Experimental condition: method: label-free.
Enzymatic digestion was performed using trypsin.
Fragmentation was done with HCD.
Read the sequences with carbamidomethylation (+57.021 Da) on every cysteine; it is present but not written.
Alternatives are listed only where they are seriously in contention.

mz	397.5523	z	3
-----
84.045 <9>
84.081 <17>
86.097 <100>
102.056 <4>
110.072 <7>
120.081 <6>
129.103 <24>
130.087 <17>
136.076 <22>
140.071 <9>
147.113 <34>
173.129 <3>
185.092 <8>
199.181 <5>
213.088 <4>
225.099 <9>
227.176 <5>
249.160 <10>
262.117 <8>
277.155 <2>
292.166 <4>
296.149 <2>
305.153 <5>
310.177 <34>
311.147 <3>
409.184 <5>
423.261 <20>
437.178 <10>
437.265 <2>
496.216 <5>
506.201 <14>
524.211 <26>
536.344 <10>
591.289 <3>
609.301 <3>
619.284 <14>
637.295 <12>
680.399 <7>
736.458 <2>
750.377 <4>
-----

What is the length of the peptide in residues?
Number of residues: 10.

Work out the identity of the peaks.
y1+ 147.113, y2+ 310.177, y3+ 423.261, y4+ 536.344, y6+ 736.458, y7++ 437.265, y1-H2O+ 129.103, y1-NH3+ 130.087, y2-H2O+ 292.166, b2-H2O+ 213.088, b4-H2O+ 437.178, b5-H2O+ 524.211, b6-H2O+ 637.295, b7-H2O+ 750.377, a1+ 102.056, internal-LL-CO 199.181, internal-SH 225.099, internal-LL 227.176, internal-LY-CO 249.160, internal-LY 277.155, imm(E-H2O) 84.045, imm(K-NH3) 84.081, imm(L/I) 86.097, imm(H) 110.072, imm(Y) 136.076

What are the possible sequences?
ETSHSLLLYK (0.99)

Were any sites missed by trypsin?
No, none.

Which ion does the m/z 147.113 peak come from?
The m/z 147.113 peak is y1+, meaning the last residue (K), charge 1+.

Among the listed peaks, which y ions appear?
y1, y2, y3, y4, y6 and y7.

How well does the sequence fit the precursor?
Calc. m/z 397.5520, error +0.7 ppm.